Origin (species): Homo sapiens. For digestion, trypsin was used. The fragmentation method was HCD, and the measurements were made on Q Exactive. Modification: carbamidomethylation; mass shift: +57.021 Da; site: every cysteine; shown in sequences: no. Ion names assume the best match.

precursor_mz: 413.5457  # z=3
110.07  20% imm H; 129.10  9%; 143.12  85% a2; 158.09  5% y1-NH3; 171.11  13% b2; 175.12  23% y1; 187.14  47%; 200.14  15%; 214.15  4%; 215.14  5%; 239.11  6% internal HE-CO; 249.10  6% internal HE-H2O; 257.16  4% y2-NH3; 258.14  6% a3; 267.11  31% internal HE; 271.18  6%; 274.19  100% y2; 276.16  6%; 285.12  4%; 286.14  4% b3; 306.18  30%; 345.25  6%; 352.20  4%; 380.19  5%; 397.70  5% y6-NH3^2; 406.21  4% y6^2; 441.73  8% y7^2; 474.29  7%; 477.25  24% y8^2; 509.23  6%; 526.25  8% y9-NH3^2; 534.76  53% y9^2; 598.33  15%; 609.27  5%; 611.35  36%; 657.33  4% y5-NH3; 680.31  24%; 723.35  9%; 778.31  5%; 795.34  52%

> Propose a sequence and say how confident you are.
GLDAAHERDVR (very strong, 99%)

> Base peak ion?
The peak at m/z 274.19 belongs to y2, i.e. the last 2 residues (VR), charge 1+.

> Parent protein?
Synemin (SYNM, O15061), residues 143 to 153.

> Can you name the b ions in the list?
b2 and b3.